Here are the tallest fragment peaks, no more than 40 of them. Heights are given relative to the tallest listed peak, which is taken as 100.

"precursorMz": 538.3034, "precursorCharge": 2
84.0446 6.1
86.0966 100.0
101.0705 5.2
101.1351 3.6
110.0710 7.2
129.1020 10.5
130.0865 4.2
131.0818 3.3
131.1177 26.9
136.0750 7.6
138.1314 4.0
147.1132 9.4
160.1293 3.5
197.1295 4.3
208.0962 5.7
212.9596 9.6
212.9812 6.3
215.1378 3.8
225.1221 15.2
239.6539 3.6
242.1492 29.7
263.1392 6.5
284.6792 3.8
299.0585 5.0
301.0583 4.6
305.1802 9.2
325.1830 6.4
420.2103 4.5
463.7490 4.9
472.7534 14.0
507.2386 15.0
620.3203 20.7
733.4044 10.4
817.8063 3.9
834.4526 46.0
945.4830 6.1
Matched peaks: y1 (147.1132) | y3 (305.1802) | y4 (420.2103) | y5 (507.2386) | y6 (620.3203) | y7 (733.4044) | y8 (834.4526) | b2 (242.1492) | y1-H2O (129.1020) | y1-NH3 (130.0865) | y9-NH3 (945.4830) | y9-H2O^2 (472.7534) | b2-NH3 (225.1221) | b3-H2O (325.1830) | internal TI-H2O (197.1295) | internal TI (215.1378) | imm Q-NH3 (84.0446) | imm L/I (86.0966) | imm Q (101.0705)
ID: LQTILSN(+0.98)SAK
Match confidence: very high, 99%
Competing matches: none
Modifications: deamidation on N7 | Mass error: +0.1 ppm | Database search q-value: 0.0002 | Protein: Ganglioside GM2 activator (GM2A, E1BI28) | Taxon: Bos taurus | Order not shown by the fragments: L1-Q2, S8-A9

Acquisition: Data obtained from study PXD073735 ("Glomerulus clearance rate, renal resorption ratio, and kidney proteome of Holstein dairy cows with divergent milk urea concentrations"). The sample under study is from Bos taurus. Protein cleavage by trypsin. The experiment used Q Exactive HF as its mass spectrometer.